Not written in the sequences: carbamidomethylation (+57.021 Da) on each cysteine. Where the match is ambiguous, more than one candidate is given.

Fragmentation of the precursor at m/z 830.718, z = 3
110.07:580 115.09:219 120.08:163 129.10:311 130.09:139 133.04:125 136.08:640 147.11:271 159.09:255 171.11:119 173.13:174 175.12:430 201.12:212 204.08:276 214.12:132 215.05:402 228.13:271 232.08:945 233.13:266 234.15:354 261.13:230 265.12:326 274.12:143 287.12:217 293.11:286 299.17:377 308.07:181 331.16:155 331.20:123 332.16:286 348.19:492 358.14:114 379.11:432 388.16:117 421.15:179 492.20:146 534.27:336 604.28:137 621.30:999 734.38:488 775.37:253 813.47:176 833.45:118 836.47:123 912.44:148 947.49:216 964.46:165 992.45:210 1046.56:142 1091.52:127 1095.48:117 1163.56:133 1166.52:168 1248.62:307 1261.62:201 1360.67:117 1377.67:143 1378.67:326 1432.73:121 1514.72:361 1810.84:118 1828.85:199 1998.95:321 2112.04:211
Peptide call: ACM(ox)LAVENAHESDVNVISWNSK
Certainty: 0.99
Lower-ranked matches: none
Elemental formula: C104H164N30O37S2
Theoretical neutral mass: 2489.1315 Da
Intensity explained: 65%
From protein: Glutamate-rich WD repeat-containing protein 1 (LOC118272606, A0A2H1WZA0)
Protein positions: 300-321
Organism: Spodoptera frugiperda
Observed mass: 2489.132 Da
Peak annotations: 110.07: Imm-H, 129.10: y1-H2O, 130.09: y1-NH3, 133.04: Imm-C(cam), 147.11: y1, 159.09: Imm-W, 171.11: int(AV), 173.13: int(IS-CO), 201.12: int(IS), 204.08: a2, 214.12: int(VN), 232.08: b2, 233.13: int(M(ox)L-CO), 234.15: y2, 261.13: int(M(ox)L), 274.12: int(SW), 308.07: int(CM(ox)), 331.16: y3-NH3, 332.16: int(M(ox)LA), 348.19: y3, 379.11: b3, 388.16: int(SWN), 421.15: int(CM(ox)L), 492.20: b4, 534.27: y4, 604.28: y5-NH3, 621.30: y5, 734.38: y6, 833.45: y7, 947.49: y8, 964.46: y17 2+, 1046.56: y9, 1248.62: y11, 1377.67: y12, 1514.72: y13, 1810.84: y16-H2O, 1828.85: y16, 1998.95: y18, 2112.04: y19

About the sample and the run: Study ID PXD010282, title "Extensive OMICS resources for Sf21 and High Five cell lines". Species in the dataset: Spodoptera frugiperda and Trichoplusia ni. Experimental condition: strain: Sf21; material: cells; extract: tryptic peptides, high pH reversed-phase prefractionated; method: MaxQuant Andromeda peak list, HCD FTMS. Protease used: trypsin. Fragment peaks have been charge-reduced to 1+ wherever their charge could be determined.